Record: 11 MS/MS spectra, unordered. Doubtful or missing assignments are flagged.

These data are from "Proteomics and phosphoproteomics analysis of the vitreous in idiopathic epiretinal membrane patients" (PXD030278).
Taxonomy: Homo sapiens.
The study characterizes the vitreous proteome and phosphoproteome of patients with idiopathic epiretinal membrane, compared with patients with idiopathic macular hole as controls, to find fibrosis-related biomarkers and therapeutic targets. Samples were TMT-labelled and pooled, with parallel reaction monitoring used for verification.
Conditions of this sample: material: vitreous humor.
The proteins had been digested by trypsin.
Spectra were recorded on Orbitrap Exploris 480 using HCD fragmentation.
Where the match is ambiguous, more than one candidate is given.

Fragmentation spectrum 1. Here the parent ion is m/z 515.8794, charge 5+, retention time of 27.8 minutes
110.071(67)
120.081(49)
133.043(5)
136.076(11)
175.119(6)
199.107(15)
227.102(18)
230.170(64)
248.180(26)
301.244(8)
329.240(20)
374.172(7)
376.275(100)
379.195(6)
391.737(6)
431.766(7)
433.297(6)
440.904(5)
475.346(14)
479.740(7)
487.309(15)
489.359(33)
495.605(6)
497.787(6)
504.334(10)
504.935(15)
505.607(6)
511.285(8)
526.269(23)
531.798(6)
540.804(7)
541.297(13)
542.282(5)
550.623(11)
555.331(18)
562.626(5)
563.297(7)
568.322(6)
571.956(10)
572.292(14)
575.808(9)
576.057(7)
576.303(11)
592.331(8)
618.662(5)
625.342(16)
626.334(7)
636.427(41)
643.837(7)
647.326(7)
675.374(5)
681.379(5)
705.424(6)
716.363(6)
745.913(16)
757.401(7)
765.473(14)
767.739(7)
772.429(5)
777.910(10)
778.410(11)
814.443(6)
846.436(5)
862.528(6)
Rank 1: no reliable match

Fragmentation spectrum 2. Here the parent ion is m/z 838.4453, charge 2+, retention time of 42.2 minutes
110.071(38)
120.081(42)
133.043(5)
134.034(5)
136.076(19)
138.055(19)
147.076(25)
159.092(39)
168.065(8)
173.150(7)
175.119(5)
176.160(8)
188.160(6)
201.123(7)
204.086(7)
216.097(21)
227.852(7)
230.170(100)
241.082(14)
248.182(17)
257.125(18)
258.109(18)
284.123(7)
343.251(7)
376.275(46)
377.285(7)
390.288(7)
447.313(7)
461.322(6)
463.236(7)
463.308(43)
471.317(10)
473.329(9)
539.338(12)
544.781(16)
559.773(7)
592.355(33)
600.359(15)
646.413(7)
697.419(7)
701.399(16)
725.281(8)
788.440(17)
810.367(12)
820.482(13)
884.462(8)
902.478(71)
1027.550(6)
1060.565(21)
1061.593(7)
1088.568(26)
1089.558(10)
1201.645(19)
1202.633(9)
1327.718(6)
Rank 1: [TMT6plex]-LQETSNWLLSQQ (confidence 99%)
Peaks accounted for:
y1 +Q 147.076
b1 +[TMT6plex]-L 343.251
b2 +Q 471.317
b3 +E 600.359
b4 +T 701.399
b5 +S 788.440
b6 +N 902.478
b7 +W 1088.568
b8 +L 1201.645
y2-18 257.125
y2-17 258.109
b6-18 884.462
a7 1060.565
Imm-W 159.092
tag ion 230.170

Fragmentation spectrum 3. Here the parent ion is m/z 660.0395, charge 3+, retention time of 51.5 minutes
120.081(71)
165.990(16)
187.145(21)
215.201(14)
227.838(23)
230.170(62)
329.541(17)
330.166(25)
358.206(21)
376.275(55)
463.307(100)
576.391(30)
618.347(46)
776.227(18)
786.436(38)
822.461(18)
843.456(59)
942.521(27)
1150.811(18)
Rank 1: [TMT6plex]-LGW[Dioxidation]PAGVTLDMISK[TMT6plex] (confidence 85%)
Peaks accounted for:
y1 +K[TMT6plex] 376.275
y2 +S 463.307
y3 +I 576.391
y5 +DM 822.461
b3 +[TMT6plex]-LGW[Dioxidation] 618.347
b5 +PA 786.436
b6 +G 843.456
b7 +V 942.521
internal-TLD 330.166
tag ion 230.170

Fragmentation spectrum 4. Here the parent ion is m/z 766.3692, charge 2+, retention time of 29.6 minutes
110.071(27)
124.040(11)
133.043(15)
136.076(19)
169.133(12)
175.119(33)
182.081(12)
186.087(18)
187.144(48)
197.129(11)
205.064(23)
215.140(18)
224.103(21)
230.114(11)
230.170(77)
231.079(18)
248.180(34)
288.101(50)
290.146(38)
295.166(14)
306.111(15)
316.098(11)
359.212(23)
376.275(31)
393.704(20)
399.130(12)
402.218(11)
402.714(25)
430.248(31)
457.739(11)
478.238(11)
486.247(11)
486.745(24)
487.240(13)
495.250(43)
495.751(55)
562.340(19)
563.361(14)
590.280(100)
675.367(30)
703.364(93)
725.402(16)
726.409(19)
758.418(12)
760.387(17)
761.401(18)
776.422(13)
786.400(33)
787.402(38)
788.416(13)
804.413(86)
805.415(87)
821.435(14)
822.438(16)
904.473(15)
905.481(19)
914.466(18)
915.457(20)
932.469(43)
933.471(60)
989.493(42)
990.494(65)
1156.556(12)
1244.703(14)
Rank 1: [TMT6plex]-EAC[Carbamidomethyl]LTQGM[Oxidation]TLY (confidence 99%)
Peaks accounted for:
y1 +Y 182.081
y2 +L 295.166
b1 +[TMT6plex]-E 359.212
b2 +A 430.248
b3 +C[Carbamidomethyl] 590.280
b4 +L 703.364
b5 +T 804.413
b6 +Q 932.469
b7 +G 989.493
b5-18 786.400
b6-18 914.466
a4 675.367
a5 776.422
a6 904.473
internal-GM[Oxidation]T-18 288.101
internal-GM[Oxidation]T 306.111
Imm-C(cam) 133.043
Imm-Y 136.076
tag ion 230.170
b5 M+1 805.415

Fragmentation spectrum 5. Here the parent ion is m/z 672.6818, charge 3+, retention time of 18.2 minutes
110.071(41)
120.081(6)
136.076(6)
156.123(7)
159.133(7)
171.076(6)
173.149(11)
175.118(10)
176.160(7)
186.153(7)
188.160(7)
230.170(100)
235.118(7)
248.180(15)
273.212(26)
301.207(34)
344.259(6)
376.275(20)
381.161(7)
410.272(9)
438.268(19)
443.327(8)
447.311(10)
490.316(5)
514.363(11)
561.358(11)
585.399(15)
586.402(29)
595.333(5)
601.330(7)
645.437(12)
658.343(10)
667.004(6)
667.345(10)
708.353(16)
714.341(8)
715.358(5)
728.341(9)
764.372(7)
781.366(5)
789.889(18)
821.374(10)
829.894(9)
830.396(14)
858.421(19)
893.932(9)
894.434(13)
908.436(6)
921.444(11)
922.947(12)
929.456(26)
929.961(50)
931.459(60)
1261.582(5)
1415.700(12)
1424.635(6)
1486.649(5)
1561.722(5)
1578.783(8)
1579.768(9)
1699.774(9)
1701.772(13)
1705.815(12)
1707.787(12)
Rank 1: [TMT6plex]-AHYGGFTVQNEANK[TMT6plex] plus a sodium ion in place of a proton (+21.982 Da), site not determined (confidence 90%)
Peaks accounted for:
y1 +K[TMT6plex] 376.275
y2 +N 490.316
y3 +A 561.358
y11 1415.700
y11^2 708.353
y12 +Y 1578.783
y12^2 789.889
y13^2 +H 858.421
b1 +[TMT6plex]-A 301.207
b2 +H 438.268
b3 +Y 601.330
b4 +G 658.343
b5 +G 715.358
b11^2 728.341
y12-17 1561.722
y12-17^2 781.366
a1 273.212
a2 410.272
precursor-17^3 667.004
Imm-H 110.071
Imm-F 120.081
Imm-Y 136.076
tag ion 230.170
precursor-17^3 M+1 667.345

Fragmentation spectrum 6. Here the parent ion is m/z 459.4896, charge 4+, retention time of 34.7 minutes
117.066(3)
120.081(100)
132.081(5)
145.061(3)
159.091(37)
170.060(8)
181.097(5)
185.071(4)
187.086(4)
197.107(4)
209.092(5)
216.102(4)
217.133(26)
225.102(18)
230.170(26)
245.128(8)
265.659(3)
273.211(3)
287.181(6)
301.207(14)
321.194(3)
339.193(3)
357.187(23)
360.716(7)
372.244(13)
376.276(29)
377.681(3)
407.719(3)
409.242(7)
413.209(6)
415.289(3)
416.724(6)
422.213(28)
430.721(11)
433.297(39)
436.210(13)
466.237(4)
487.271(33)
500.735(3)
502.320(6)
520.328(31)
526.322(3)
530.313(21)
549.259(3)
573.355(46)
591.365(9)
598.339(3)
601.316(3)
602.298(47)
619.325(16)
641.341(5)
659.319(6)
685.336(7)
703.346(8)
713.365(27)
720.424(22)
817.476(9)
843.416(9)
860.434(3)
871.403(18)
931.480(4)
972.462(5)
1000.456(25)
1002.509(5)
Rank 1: [TMT6plex]-AADDTWEPFAS[Dehydrated]GK[TMT6plex] (confidence 45%)
Peaks accounted for:
y1 +K[TMT6plex] 376.276
y2 +G 433.297
y3 +S[Dehydrated] 502.320
y4 +A 573.355
y4^2 287.181
y5 +F 720.424
y5^2 360.716
y6 +P 817.476
y6^2 409.242
b1 +[TMT6plex]-A 301.207
b2 +A 372.244
b3 +D 487.271
b4 +D 602.298
b5 +T 703.346
y2-18 415.289
b5-18 685.336
b7-18 1000.456
a1 273.211
internal-PF-28 217.133
internal-PF 245.128
Imm-F 120.081
Imm-W 159.091
tag ion 230.170

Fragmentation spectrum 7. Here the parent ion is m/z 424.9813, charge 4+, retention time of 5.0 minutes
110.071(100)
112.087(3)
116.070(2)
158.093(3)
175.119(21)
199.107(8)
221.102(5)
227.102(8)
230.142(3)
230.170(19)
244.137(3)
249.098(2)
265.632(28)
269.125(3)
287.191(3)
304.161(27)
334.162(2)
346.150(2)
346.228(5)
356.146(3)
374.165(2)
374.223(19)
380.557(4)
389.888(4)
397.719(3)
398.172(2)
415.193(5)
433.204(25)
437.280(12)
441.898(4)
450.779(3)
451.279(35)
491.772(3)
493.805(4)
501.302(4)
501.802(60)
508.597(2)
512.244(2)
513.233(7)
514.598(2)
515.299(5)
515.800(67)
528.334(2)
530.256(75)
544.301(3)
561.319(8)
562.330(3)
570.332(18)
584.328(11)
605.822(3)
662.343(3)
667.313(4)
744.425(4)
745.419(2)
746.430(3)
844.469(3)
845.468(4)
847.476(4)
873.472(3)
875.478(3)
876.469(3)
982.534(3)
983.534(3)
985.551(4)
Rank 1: [TMT6plex]-GSP[Oxidation]GK[TMT6plex]EHPEER (confidence 90%)
Peaks accounted for:
y1 +R 175.119
y2 +E 304.161
y3 +E 433.204
y4 +P 530.256
y4^2 265.632
y5 +H 667.313
y5^2 334.162
y8^2 +GK[TMT6plex]E 605.822
y9^2 +P[Oxidation] 662.343
y9^3 441.898
b1 +[TMT6plex]-G 287.191
b2 +S 374.223
b5^2 +P[Oxidation]GK[TMT6plex] 451.279
b6^2 +E 515.800
b7^2 +H 584.328
b7^3 389.888
y1-17 158.093
y3-18 415.193
y4-18 512.244
y4-17 513.233
a2 346.228
internal-PE-28 199.107
internal-PE 227.102
internal-PEE 356.146
internal-P[Oxidation]GK[TMT6plex] 528.334
Imm-H 110.071
Imm-R-17 112.087
tag ion 230.170

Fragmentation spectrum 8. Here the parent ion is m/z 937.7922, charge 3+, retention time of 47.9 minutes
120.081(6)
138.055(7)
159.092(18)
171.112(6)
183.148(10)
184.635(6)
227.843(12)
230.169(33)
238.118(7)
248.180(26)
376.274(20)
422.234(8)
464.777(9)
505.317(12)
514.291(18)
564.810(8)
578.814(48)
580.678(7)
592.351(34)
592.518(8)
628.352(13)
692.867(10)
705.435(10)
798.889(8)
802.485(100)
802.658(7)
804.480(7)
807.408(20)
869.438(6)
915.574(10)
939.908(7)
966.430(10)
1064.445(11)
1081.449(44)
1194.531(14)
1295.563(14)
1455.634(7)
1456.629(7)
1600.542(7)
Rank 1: [TMT6plex]-FANC[Carbamidomethyl]EDDITC[Carbamidomethyl]GPTWLPLSEK[TMT6plex] (confidence 99%)
Peaks accounted for:
y1 +K[TMT6plex] 376.274
y2 +E 505.317
y3 +S 592.351
y4 +L 705.435
y5 +P 802.485
y6 +L 915.574
b6 966.430
b7 +D 1081.449
b8 +I 1194.531
b9 +T 1295.563
b10 +C[Carbamidomethyl] 1455.634
Imm-F 120.081
Imm-W 159.092
tag ion 230.169
b10 M+1 1456.629

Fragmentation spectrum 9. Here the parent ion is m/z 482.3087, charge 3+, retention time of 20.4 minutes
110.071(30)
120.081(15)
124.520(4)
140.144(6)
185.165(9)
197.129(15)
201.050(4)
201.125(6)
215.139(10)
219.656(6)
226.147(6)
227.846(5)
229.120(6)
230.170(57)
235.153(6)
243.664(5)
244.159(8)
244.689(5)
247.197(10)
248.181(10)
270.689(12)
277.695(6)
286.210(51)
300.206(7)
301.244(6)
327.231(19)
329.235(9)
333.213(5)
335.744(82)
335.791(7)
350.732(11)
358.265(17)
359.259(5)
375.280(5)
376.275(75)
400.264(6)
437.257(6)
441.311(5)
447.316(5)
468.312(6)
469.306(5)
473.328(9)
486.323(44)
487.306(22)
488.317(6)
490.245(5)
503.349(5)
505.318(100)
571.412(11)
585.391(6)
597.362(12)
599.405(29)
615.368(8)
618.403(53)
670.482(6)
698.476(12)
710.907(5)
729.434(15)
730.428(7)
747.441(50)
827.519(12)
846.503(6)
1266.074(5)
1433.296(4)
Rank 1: K[TMT6plex]QLVEIEK[TMT6plex] (confidence 55%); else [TMT6plex]-KQLVEIEK[TMT6plex] (confidence 40%)
The fragments leave the site open.
Peaks accounted for, assuming the first:
y1 +K[TMT6plex] 376.275
y2 +E 505.318
y3 +I 618.403
y4 +E 747.441
y5 +V 846.503
b2 +K[TMT6plex]Q 486.323
b2^2 243.664
b3 +L 599.405
b3^2 300.206
b4 +V 698.476
b5 +E 827.519
y1-18 358.265
y2-18 487.306
y2-18^2 244.159
y4-18 729.434
b2-18 468.312
b2-17^2 235.153
a3 571.412
a4 670.482
internal-VE-28 201.125
internal-VE 229.120
tag ion 230.170

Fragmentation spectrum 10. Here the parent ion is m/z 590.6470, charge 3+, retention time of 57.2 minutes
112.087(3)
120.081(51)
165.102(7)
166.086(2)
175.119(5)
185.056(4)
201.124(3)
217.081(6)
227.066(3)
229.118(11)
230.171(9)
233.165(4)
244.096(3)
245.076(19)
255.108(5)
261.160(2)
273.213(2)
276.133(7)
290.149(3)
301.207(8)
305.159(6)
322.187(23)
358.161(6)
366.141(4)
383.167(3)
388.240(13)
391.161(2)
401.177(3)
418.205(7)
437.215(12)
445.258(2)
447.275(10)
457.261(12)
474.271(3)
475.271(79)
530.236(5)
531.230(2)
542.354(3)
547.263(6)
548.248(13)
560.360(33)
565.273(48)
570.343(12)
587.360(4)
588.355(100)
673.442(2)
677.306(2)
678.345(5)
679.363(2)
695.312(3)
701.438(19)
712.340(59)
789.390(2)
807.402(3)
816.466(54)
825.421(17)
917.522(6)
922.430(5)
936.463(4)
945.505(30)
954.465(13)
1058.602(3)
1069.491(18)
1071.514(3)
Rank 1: [TMT6plex]-ASSIIDELFQDRF (confidence 99%)
Peaks accounted for:
y1 +F 166.086
y2 +R 322.187
y3 +D 437.215
y4 +Q 565.273
y5 +F 712.340
y6 +L 825.421
y7 +E 954.465
y8 +D 1069.491
b1 +[TMT6plex]-A 301.207
b2 +S 388.240
b3 +S 475.271
b4 +I 588.355
b5 +I 701.438
b6 +D 816.466
b7 +E 945.505
b8 +L 1058.602
y2-17 305.159
y4-18 547.263
y4-17 548.248
y5-17 695.312
y7-18 936.463
b3-18 457.261
b4-18 570.343
a1 273.213
a3 447.275
a4 560.360
a5 673.442
internal-SI 201.124
internal-DE-28 217.081
internal-DE-18 227.066
internal-ID 229.118
internal-LF-28 233.165
internal-DE 245.076
internal-LF 261.160
internal-FQ 276.133
internal-IDE 358.161
internal-FQD 391.161
Imm-R-17 112.087
Imm-F 120.081
tag ion 230.171

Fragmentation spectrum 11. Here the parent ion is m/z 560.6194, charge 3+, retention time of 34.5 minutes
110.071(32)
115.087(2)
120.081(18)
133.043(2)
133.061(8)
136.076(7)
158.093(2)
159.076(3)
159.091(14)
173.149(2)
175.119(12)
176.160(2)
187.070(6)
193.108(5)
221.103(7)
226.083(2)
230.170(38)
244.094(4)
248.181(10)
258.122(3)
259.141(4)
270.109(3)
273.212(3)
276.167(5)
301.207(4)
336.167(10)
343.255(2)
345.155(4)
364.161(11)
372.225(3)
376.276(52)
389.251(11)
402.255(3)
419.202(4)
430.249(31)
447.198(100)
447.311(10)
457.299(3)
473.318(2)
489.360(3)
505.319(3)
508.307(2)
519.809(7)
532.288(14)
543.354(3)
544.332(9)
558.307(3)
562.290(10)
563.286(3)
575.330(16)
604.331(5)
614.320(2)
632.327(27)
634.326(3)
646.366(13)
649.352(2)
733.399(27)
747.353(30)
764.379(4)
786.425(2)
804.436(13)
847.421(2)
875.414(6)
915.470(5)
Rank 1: [TMT6plex]-AEMADQASAWLTR as its M+1 isotope (confidence 99%)
Peaks accounted for:
y1 +R 175.119
y2 +T 276.167
y3 +L 389.251
y4 +W 575.330
y5 +A 646.366
y6 +S 733.399
y7 +A 804.436
b1 +[TMT6plex]-A 301.207
b2 +E 430.249
b4 +MA 632.327
b5 +D 747.353
b6 +Q 875.414
y1-17 158.093
y2-17 259.141
y3-17 372.225
y4-17 558.307
y7-18 786.425
y8-17 915.470
b4-18 614.320
a1 273.212
a2 402.255
a4 604.331
a6 847.421
internal-SAW 345.155
Imm-W 159.091
tag ion 230.170